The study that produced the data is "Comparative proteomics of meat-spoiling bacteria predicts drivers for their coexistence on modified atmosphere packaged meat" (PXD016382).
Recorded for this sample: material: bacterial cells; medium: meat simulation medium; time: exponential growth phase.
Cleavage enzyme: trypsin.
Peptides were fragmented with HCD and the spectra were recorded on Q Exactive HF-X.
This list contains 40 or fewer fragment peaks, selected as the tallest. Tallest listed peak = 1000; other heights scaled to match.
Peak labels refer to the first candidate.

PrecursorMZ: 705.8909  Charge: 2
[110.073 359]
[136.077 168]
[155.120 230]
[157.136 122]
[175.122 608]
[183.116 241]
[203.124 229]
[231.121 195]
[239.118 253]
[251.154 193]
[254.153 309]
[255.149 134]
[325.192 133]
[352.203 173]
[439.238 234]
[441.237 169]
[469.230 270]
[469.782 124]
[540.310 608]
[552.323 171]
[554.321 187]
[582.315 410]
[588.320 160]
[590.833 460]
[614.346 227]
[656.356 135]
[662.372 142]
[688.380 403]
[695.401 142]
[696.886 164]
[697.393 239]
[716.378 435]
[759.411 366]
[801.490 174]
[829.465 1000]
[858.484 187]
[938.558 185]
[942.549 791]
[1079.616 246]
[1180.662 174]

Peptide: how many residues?
12 residues long.

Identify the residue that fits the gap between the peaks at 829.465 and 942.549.
The gap is 113.084, which matches leucine or isoleucine (L/I), residue mass 113.084.

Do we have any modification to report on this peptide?
No, nothing to report.

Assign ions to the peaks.
y_1 = 175.122; y_5 = 588.320; y_6 = 716.378; y_7 = 829.465; y_8 = 942.549; y_9 = 1079.616; y_9^2 = 540.310; y_10 = 1180.662; y_10^2 = 590.833; y_11^2 = 656.356; b_2 = 231.121; b_4 = 469.230; b_5 = 582.315; b_6 = 695.401; a_2 = 203.124; a_4 = 441.237; a_5 = 554.321; precursor-H2O^2 = 696.886; int(TH) = 239.118; int(HL) = 251.154; int(THL) = 352.203; imm(H) = 110.073; precursor-H2O^2+i = 697.393

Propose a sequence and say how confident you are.
VMTHLIQQGLDR
How sure: 0.99
Could also be: none found

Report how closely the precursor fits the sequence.
Theory gives m/z 705.8797; the error is then +15.8 ppm.

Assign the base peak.
m/z 829.465 is labelled y_7, which refers to the last 7 residues (IQQGLDR), charge 1+.

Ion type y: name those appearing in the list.
y1, y5, y6, y7, y8, y9, y10 and y11.

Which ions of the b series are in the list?
b2, b4, b5 and b6.